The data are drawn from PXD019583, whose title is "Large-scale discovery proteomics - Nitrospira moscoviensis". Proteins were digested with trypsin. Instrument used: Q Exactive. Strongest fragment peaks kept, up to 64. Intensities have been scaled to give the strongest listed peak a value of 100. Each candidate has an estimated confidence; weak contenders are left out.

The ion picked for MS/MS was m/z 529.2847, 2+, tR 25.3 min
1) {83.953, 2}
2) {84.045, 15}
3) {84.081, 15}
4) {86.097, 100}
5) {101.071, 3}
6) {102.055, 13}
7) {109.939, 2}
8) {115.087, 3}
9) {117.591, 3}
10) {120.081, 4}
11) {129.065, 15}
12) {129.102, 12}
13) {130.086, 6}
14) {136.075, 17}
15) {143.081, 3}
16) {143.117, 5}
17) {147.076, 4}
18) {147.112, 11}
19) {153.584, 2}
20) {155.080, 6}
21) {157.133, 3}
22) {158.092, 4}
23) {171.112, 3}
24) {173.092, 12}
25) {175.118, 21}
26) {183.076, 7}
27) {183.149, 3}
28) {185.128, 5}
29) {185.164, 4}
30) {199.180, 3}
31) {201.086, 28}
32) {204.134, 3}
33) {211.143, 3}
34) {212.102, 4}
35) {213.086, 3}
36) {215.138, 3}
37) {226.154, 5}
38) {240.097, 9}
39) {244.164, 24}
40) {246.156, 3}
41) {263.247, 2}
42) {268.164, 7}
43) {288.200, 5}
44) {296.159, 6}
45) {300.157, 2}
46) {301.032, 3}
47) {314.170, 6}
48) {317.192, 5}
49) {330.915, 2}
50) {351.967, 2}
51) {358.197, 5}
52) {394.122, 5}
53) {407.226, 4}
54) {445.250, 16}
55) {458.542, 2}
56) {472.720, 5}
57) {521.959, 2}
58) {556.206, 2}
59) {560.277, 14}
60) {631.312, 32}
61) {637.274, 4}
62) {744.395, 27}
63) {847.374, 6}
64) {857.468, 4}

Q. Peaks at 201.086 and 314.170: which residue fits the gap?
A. A gap of 113.084 fits leucine or isoleucine (L/I), residue mass 113.084.

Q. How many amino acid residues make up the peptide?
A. Residues: 10.

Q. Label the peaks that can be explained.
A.
m/z 84.05: immonium E-H2O
m/z 86.10: immonium L/I
m/z 101.07: immonium Q
m/z 102.06: a1
m/z 115.09: internal-AA-CO
m/z 143.08: internal-AA
m/z 157.13: internal-AI-CO
m/z 158.09: y1-NH3
m/z 173.09: a2
m/z 175.12: y1
m/z 183.08: b2-H2O
m/z 185.13: internal-AI
m/z 201.09: b2
m/z 246.16: y2
m/z 296.16: b3-H2O
m/z 314.17: b3
m/z 317.19: y3
m/z 445.25: y4
m/z 560.28: y5
m/z 631.31: y6
m/z 744.40: y7

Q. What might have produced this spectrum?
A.
1. EAILADQAAR	99%

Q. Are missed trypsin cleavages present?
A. Zero missed sites.

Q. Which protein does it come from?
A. NFACT RNA-binding domain-containing protein (NITMOv2_3667, A0A0K2GGU2), residues 188 to 197.